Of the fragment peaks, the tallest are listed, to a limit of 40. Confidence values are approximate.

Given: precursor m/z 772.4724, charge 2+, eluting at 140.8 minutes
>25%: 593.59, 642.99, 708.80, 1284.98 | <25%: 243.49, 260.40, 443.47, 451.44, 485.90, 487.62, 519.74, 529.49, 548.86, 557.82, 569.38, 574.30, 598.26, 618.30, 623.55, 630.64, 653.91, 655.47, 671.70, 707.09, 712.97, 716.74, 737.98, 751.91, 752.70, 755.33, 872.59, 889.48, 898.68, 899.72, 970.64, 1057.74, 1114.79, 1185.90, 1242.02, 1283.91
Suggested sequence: [TMTpro]-TIAPLVASGAVQL (secure, 99%)
Modified residues: a TMTpro tag on the N-terminus; Formula: C64[13C]7H123N15[15N]2O20; Error: -0.2 ppm; Bond coverage: 6 of 12; Protein: DNA replication complex GINS protein SLD5 (GINS4, Q9BRT9); Taxon: Homo sapiens; Precursor neutral mass: 1542.930 Da; Termini: one end was not made by the enzyme
Matched peaks:
260.40,y2
487.62,y5
574.30,y6
899.72,b6
970.64,b7
1057.74,b8
1114.79,b9
1185.90,b10
1284.98,b11

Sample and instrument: Biological source: Homo sapiens. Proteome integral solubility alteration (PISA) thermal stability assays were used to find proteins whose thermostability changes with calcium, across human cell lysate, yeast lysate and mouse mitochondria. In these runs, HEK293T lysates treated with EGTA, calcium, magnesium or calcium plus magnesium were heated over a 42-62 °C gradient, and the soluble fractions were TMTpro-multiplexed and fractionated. HEK293T lysate mixed with EGTA, CaCl2, MgCl2 or both, heated 42-62 °C, soluble fraction collected; reduced, alkylated, SP3 cleanup, LysC/trypsin digestion, TMTpro labelling, fractionation; Orbitrap Eclipse LC-MS/MS. Sample details: strain: HEK293T; material: cell lysate, soluble fraction after heating; treatment: thermal gradient 42-62 °C (PISA). enzyme=trypsin. Fragmentation by CID; spectra measured on Orbitrap Eclipse. Fragment tolerance: 0.5 m/z.